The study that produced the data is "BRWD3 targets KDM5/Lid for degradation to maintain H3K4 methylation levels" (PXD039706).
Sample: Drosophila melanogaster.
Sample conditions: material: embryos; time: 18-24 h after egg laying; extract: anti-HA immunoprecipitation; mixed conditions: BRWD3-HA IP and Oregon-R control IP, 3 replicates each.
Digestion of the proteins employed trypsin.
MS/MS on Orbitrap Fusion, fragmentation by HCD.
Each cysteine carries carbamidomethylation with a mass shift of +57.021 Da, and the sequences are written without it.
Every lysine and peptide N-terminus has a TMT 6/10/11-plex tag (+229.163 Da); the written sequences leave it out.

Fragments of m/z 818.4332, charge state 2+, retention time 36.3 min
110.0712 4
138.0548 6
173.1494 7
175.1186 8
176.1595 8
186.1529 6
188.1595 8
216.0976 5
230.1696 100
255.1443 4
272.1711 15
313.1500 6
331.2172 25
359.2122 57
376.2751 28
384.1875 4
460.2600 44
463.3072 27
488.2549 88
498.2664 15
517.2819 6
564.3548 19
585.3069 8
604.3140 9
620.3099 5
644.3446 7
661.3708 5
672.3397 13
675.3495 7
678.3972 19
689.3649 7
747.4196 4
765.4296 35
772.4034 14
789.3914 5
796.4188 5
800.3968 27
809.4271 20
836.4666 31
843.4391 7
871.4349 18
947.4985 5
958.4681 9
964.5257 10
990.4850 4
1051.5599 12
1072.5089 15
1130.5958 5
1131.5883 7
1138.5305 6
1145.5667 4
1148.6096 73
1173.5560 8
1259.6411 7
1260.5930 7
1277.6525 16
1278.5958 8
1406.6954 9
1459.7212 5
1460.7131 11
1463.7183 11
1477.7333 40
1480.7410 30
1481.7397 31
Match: EEPSQASNTSK - confident, 99%
Precursor mass error: +0.1 ppm
Share of listed intensity explained: 74%
Cleavages seen: 10 of 10
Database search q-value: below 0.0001
Organism: Drosophila melanogaster
Order not fixed by the main ion series: none
Assignments:
110.0712 4 unassigned
138.0548 6 unassigned
173.1494 7 unassigned
175.1186 8 unassigned
176.1595 8 unassigned
186.1529 6 unassigned
188.1595 8 unassigned
216.0976 5 int. SQ
230.1696 100 intact tag
255.1443 4 unassigned
272.1711 15 unassigned
313.1500 6 int. PSQ
331.2172 25 a1
359.2122 57 b1
376.2751 28 y1
384.1875 4 int. PSQA
460.2600 44 a2
463.3072 27 y2
488.2549 88 b2
498.2664 15 unassigned
517.2819 6 y8-H2O^2+
564.3548 19 y3
585.3069 8 b3
604.3140 9 unassigned
620.3099 5 unassigned
644.3446 7 a4
661.3708 5 y4-NH3
672.3397 13 b4
675.3495 7 unassigned
678.3972 19 y4
689.3649 7 unassigned
747.4196 4 y5-H2O
765.4296 35 y5
772.4034 14 a5
789.3914 5 unassigned
796.4188 5 unassigned
800.3968 27 b5
809.4271 20 parent-H2O^2+
836.4666 31 y6
843.4391 7 a6
871.4349 18 b6
947.4985 5 y7-NH3
958.4681 9 b7
964.5257 10 y7
990.4850 4 unassigned
1051.5599 12 y8
1072.5089 15 b8
1130.5958 5 y9-H2O
1131.5883 7 y9-NH3
1138.5305 6 unassigned
1145.5667 4 a9
1148.6096 73 y9
1173.5560 8 b9
1259.6411 7 y10-H2O
1260.5930 7 b10
1277.6525 16 y10
1278.5958 8 unassigned
1406.6954 9 unassigned
1459.7212 5 unassigned
1460.7131 11 unassigned
1463.7183 11 unassigned
1477.7333 40 unassigned
1480.7410 30 unassigned
1481.7397 31 unassigned